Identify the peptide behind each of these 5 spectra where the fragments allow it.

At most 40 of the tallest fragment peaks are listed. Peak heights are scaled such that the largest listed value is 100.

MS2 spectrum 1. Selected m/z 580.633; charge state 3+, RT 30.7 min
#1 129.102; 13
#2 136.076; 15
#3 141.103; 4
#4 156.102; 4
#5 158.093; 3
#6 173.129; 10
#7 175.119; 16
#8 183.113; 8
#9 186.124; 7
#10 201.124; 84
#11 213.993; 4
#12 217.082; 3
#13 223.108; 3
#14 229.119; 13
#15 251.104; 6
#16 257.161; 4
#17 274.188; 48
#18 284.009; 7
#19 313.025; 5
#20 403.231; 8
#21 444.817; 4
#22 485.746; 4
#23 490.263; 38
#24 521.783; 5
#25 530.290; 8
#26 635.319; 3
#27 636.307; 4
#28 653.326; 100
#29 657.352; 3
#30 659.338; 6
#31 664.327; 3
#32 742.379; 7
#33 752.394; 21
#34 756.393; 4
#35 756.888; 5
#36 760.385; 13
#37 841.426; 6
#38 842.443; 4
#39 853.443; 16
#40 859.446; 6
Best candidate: DLGKKDTETVYSEVR
Confidence: near certain
Modifications: none
Elemental formula: C74H122N20O28
Bonds covered: 9 of 14
Neutral mass: 1738.877 Da
Peak identities:
* 136.076 = imm Y
* 158.093 = y(1)-NH3
* 175.119 = y(1)
* 186.124 = int. GK
* 201.124 = a(2)
* 217.082 = int. DT
* 223.108 = int. YS-CO
* 229.119 = b(2)
* 251.104 = int. YS
* 257.161 = y(2)-NH3
* 274.188 = y(2)
* 403.231 = y(3)
* 485.746 = b(9)-H2O++
* 490.263 = y(4)
* 635.319 = y(5)-H2O
* 653.326 = y(5)
* 657.352 = b(6)
* 752.394 = y(6)
* 756.393 = y(13)++
* 756.888 = y(13)++ isotope
* 853.443 = y(7)

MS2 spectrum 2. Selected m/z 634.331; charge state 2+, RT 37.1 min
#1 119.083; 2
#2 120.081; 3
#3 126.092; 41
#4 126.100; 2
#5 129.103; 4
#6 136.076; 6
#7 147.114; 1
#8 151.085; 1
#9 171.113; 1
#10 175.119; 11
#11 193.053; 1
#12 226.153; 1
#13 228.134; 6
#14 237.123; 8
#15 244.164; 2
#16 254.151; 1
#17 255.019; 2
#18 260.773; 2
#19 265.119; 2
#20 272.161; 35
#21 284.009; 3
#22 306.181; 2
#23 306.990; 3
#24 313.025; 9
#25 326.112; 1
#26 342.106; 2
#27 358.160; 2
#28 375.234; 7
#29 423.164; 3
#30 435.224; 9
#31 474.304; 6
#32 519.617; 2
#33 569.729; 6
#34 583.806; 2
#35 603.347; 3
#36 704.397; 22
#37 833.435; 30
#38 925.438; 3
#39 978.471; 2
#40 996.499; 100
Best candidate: [+42.0106]-TKYETEVSLR
Confidence: very likely
Modifications: acetylation on the N-terminus
Elemental formula: C55H90N14O20
Bonds covered: 7 of 9
Neutral mass: 1266.647 Da
Peak identities:
* 136.076 = imm Y
* 175.119 = y(1)
* 244.164 = a(2)
* 254.151 = b(2)-H2O
* 272.161 = b(2)
* 375.234 = y(3)
* 435.224 = b(3)
* 474.304 = y(4)
* 603.347 = y(5)
* 704.397 = y(6)
* 833.435 = y(7)
* 996.499 = y(8)

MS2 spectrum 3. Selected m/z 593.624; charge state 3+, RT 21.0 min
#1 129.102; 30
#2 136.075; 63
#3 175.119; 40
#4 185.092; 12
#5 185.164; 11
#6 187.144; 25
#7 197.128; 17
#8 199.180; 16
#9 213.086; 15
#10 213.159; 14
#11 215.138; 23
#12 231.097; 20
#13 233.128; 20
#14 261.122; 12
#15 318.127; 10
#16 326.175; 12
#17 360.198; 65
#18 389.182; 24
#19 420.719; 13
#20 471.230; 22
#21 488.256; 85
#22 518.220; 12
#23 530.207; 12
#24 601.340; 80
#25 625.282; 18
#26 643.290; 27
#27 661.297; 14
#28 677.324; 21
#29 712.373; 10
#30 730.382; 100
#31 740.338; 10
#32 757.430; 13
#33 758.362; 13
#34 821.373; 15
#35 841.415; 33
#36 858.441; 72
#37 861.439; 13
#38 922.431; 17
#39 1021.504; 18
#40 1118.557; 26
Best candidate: ITETESPYQELQGQR
Confidence: near certain
Modifications: none
Elemental formula: C75H119N21O29
Bonds covered: 9 of 14
Neutral mass: 1777.850 Da
Peak identities:
* 136.075 = imm Y
* 175.119 = y(1)
* 185.092 = int. SP
* 187.144 = a(2)
* 197.128 = b(2)-H2O
* 213.086 = int. TE-H2O
* 215.138 = b(2)
* 231.097 = int. TE
* 233.128 = int. PY-CO
* 261.122 = int. PY
* 318.127 = int. TES
* 360.198 = y(3)
* 389.182 = int. PYQ
* 420.719 = y(7)-H2O++
* 471.230 = y(4)-NH3
* 488.256 = y(4)
* 518.220 = int. PYQE
* 601.340 = y(5)
* 643.290 = b(6)-H2O
* 661.297 = b(6)
* 712.373 = y(6)-H2O
* 730.382 = y(6)
* 740.338 = b(7)-H2O
* 758.362 = b(7)
* 841.415 = y(7)-NH3
* 858.441 = y(7)
* 1021.504 = y(8)
* 1118.557 = y(9)

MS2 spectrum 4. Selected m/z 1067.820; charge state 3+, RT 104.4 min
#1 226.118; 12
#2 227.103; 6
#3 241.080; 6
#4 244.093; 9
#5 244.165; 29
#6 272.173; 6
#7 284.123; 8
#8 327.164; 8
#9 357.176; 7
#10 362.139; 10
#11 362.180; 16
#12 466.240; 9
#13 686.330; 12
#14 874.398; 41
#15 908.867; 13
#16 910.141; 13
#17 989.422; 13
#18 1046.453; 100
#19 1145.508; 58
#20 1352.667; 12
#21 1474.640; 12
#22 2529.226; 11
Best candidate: AIKQVYEEEYGSSLEDDVVGDTSGYYQR as its M+1 isotope
Confidence: likely
Not ruled out: AIKQ[+0.9840]VYEEEYGSSLEDDVVGDTSGYYQR (long shot)
Neutral mass: 3200.438 Da (M+1 peak)
Peak identities under the best match:
* 466.240 = y(3)
* 686.330 = y(5)
* 874.398 = y(7)
* 989.422 = y(8)
* 1046.453 = y(9)
* 1145.508 = y(10)
* 1474.640 = y(13)

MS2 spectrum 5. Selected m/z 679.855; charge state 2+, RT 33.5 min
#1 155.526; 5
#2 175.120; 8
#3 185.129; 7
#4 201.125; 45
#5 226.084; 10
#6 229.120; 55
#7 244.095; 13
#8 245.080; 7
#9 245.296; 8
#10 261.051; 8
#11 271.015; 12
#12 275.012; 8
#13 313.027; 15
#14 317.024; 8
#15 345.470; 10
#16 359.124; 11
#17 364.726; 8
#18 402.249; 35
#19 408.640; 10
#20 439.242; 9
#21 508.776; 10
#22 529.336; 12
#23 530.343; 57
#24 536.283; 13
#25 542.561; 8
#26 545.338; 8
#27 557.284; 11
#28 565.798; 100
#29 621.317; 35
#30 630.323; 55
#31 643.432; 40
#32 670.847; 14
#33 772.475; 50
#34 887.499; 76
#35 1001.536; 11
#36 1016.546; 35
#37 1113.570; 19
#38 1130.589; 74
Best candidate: VENEDEIKNLR
Confidence: near certain
Modifications: none
Elemental formula: C56H95N17O22
Bonds covered: 9 of 10
Neutral mass: 1357.695 Da
Peak identities:
* 175.120 = y(1)
* 201.125 = a(2)
* 226.084 = int. EN-H2O
* 229.120 = b(2)
* 244.095 = int. EN
* 245.080 = int. ED
* 359.124 = int. NED
* 402.249 = y(3)
* 508.776 = y(8)++
* 530.343 = y(4)
* 557.284 = y(9)-NH3++
* 565.798 = y(9)++
* 621.317 = y(10)-H2O++
* 630.323 = y(10)++
* 643.432 = y(5)
* 670.847 = p-H2O++
* 772.475 = y(6)
* 887.499 = y(7)
* 1016.546 = y(8)
* 1113.570 = y(9)-NH3
* 1130.589 = y(9)

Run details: This one is from Homo sapiens. Proteolytic enzyme: trypsin. Which fragmentation method? HCD.